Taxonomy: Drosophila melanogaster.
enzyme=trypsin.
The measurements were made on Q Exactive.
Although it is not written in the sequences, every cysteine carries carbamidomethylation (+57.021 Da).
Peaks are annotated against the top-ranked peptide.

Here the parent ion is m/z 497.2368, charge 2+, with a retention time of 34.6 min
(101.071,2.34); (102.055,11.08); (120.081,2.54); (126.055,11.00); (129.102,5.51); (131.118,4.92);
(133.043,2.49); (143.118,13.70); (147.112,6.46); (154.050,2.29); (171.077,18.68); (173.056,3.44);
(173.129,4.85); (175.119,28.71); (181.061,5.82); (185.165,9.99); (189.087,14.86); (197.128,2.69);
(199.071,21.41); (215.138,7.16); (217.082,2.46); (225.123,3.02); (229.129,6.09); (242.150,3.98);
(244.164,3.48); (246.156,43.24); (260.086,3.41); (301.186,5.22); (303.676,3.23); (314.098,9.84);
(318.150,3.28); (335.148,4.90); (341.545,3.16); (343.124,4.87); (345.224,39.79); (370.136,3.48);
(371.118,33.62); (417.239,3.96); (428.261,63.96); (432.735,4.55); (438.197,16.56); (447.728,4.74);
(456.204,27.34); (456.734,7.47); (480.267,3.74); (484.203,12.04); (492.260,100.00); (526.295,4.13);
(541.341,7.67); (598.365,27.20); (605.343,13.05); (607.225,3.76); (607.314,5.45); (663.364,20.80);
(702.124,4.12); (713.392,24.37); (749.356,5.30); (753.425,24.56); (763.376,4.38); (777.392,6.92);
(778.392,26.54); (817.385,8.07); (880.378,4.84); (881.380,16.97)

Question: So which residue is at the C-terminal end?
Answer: Residue: arginine (R).

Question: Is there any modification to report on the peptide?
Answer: Yes, as follows: oxidation on M6.

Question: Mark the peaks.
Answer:
mz,ion
175.119,y1 +R
246.156,y2 +A
345.224,y3 +V
492.260,y4 +M(ox)
605.343,y5 +I
777.392,y7 +DG
217.082,b2 +ES
229.129,y2-NH3
428.261,y4-CH4SO
598.365,y6-CH4SO
713.392,y7-CH4SO
199.071,b2-H2O
314.098,b3-H2O
371.118,b4-H2O
484.203,b5-H2O
102.055,a1
189.087,a2
173.056,int DG
260.086,int SDG
318.150,int GIM(ox)

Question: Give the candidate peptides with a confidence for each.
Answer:
* ESDGIM(ox)VAR 99%

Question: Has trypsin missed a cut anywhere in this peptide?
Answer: None were missed.